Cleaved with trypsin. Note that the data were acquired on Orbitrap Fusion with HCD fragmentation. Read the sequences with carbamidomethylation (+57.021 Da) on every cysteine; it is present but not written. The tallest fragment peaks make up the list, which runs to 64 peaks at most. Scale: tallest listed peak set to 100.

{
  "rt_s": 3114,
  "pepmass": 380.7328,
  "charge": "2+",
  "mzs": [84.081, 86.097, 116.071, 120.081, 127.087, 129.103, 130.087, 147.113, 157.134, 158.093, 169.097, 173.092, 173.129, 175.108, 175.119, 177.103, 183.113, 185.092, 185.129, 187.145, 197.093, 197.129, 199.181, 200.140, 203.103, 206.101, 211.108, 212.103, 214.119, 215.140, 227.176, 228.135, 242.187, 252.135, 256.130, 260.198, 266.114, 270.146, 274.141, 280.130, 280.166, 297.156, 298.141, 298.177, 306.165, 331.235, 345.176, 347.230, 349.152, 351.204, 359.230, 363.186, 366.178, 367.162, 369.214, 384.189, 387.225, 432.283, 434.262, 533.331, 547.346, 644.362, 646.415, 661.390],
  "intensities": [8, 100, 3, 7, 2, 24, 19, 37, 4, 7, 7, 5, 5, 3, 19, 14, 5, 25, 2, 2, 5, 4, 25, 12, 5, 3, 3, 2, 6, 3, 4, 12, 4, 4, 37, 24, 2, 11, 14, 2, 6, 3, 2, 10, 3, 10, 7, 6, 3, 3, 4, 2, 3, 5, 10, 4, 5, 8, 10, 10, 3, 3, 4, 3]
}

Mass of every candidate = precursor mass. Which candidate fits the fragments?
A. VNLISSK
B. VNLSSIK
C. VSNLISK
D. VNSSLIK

The answer is B, VNLSSIK. The counts of b and y ions that match are 5 for A, 7 for B, 3 for C and 5 for D.

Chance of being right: 99%
Marked peaks:
y1	147.113
y2	260.198
y3	347.230
y4	434.262
y5	547.346
y6	661.390
b2	214.119
y1-H2O	129.103
y1-NH3	130.087
y2-H2O	242.187
y6-NH3	644.362
b2-NH3	197.093
Imm-K-NH3	84.081
Imm-L/I	86.097